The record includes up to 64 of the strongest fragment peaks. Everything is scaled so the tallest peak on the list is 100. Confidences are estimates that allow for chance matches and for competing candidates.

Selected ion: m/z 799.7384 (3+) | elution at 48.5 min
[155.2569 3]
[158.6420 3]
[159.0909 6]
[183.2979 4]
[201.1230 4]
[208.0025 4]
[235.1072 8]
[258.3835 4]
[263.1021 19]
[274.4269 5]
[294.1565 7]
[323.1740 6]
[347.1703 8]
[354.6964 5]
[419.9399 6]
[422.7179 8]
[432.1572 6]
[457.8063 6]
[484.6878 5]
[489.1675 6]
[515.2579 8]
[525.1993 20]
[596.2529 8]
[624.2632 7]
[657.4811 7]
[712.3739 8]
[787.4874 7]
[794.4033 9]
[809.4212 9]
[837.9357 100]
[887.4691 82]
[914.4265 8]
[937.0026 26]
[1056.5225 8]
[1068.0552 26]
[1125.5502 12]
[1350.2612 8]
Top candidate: FDFDVVGHYSRPEVFSLNIR (highly likely)
Formula: C111H161N29O31; Calculated monoisotopic mass: 2396.1913 Da; Precursor error: +0.9 ppm; Share of listed intensity explained: 69%; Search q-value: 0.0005
Ions assigned: SL internal at 201.1230, a2 at 235.1072, b2 at 263.1021, VGH internal at 294.1565, b4 at 525.1993, b5 at 624.2632, y18+++ at 712.3739, y13++ at 809.4212, y14++ at 837.9357, y15++ at 887.4691, y16++ at 937.0026, y18++ at 1068.0552, y19++ at 1125.5502

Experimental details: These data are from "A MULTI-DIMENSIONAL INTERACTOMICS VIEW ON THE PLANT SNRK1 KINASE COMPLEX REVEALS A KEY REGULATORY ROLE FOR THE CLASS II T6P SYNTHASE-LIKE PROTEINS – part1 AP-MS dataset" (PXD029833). Organism: Arabidopsis thaliana. Protease used: trypsin.